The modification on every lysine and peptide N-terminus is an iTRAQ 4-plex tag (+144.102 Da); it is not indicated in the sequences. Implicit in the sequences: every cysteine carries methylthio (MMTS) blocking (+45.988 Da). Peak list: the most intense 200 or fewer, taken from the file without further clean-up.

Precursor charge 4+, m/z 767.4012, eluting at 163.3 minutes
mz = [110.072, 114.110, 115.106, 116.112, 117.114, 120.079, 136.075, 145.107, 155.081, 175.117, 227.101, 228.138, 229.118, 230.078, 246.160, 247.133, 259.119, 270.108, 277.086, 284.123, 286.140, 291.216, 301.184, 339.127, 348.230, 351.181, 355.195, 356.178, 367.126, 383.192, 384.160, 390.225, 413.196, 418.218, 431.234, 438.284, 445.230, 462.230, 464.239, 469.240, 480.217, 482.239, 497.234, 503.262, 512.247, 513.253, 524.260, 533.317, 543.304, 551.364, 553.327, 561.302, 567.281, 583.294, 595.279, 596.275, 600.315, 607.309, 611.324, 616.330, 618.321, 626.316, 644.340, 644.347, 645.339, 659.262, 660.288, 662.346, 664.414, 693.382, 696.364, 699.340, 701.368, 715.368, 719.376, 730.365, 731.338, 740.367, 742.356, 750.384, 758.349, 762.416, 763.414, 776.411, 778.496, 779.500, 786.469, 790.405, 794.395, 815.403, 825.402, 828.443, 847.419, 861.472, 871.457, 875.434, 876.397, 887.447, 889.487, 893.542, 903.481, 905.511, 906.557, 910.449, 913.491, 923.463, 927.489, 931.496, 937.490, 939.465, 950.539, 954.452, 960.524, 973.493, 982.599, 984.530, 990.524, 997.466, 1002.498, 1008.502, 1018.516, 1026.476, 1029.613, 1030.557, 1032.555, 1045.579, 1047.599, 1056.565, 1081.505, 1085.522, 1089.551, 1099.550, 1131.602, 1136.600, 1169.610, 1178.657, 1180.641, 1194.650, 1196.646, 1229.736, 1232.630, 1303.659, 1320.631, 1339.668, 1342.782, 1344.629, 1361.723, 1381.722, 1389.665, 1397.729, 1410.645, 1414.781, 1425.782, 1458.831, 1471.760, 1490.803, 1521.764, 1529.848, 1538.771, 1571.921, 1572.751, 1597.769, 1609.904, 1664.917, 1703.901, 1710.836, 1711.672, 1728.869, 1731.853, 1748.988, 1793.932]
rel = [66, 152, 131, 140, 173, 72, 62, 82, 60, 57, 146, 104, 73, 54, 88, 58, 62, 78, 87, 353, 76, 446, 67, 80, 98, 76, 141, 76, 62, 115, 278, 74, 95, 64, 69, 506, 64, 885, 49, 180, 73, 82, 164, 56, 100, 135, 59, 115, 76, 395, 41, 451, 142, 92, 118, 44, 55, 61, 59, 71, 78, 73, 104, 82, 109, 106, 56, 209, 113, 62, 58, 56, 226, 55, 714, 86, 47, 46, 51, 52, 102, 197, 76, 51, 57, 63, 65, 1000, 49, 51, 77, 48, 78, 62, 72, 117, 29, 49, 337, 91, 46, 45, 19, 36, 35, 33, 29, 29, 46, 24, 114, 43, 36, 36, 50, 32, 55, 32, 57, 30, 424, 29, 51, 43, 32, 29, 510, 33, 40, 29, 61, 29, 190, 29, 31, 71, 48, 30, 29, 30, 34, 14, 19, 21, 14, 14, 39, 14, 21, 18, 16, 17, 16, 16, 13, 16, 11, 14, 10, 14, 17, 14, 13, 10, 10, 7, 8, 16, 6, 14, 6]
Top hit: TTDVTGAVELPEGVEMVM[Oxidation]PGDNILFK (weak, 55%); else TTDVTGAVELPEGVEM[Oxidation]VMPGDNILFK (weak, 45%)
Annotation, assuming the first: 291.22 y1 | 438.28 y2 | 551.36 y3 | 778.50 y5 | 950.54 y7 | 1047.60 y8 | 1194.65 y9 | 1089.55 y18++ | 246.16 b1 | 462.23 b3 | 561.30 b4 | 662.35 b5 | 719.38 b6 | 790.41 b7 | 889.49 b8 | 1018.52 b9 | 1131.60 b10 | 1030.56 y8-NH3 | 644.34 b5-H2O | 701.37 b6-H2O | 871.46 b8-H2O | 1339.67 b12-H2O | 762.42 a7 | 990.52 a9 | 155.08 internal-PG | 227.10 internal-PE | 229.12 internal-VE | 230.08 internal-DN | 270.11 internal-PGD | 284.12 internal-PEG | 286.14 internal-EGV | 383.19 internal-PEGV | 497.23 internal-PGDNI | 120.08 F immonium | 114.11 reporter | 115.11 reporter | 116.11 reporter | 117.11 reporter | 763.41 a7 isotope

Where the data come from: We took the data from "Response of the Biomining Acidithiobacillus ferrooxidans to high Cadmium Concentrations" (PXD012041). This one is from Acidithiobacillus ferrooxidans ATCC 53993. Cells washed, sonicated; proteins precipitated, reduced (TCEP), alkylated (MMTS), trypsin-digested, iTRAQ 4-plex labelled (114 control, 115 adapted 100 mM CdSO4, 116 75 mM CdSO4 shock), pooled; nanoLC C18 250 min gradient, TripleTOF 5600 IDA. The sample: strain: ATCC 53993; material: cells; itraq mix: control (114), adapted to 100 mM CdSO4 (115), 60 min shock in 75 mM CdSO4 (116). The digesting enzyme was trypsin. The mass spectrometer used for acquisition was TripleTOF 5600.